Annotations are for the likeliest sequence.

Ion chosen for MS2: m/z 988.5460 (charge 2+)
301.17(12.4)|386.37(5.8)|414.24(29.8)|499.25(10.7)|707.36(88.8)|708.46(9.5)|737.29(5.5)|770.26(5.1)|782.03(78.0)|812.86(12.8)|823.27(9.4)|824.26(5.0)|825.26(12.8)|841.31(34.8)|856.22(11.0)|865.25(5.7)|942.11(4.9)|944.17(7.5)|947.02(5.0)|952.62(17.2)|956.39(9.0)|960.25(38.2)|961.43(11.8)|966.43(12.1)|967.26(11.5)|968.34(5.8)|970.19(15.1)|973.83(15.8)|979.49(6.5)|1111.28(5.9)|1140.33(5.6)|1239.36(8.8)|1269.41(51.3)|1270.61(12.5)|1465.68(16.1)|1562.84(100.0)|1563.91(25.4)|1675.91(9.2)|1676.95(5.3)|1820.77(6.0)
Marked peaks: 707.36 (y6) | 1465.68 (y12) | 1562.84 (y13 +P) | 782.03 (y13++) | 1675.91 (y14 +L) | 301.17 (b1 +[+229.1629]-A) | 414.24 (b2 +L) | 737.29 (b5 +PPE) | 966.43 (y8-NH3) | 386.37 (a2) | 979.49 (precursor-H2O++) | 708.46 (y6 M+1) | 1563.91 (y13 M+1)
Hits:
1. [+229.1629]-ALPPEQQFEPPLQPR (confidence 0.99)
Precursor error: +2.2 ppm
Matched intensity: 54%
Bonds covered: 5 of 14
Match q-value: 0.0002
Protein: 2-aminoethanethiol dioxygenase (ADO, Q96SZ5)
Protein positions: 146-160
Organism: Homo sapiens
Measured neutral mass: 1975.077 Da
Order not fixed by the main ion series: P4-E5, Q6-E9, P10-R15

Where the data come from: The sample material stems from Homo sapiens. Experimental condition: run type: fraction series; material: hiPSC-derived pancreatic endocrine cells and adult pancreatic islets (mixed in TMT pool); extract: basic pH reversed-phase peptide fraction. Protease: trypsin. Acquired on Orbitrap Fusion with CID. Fragment m/z values are accurate only to about 0.5.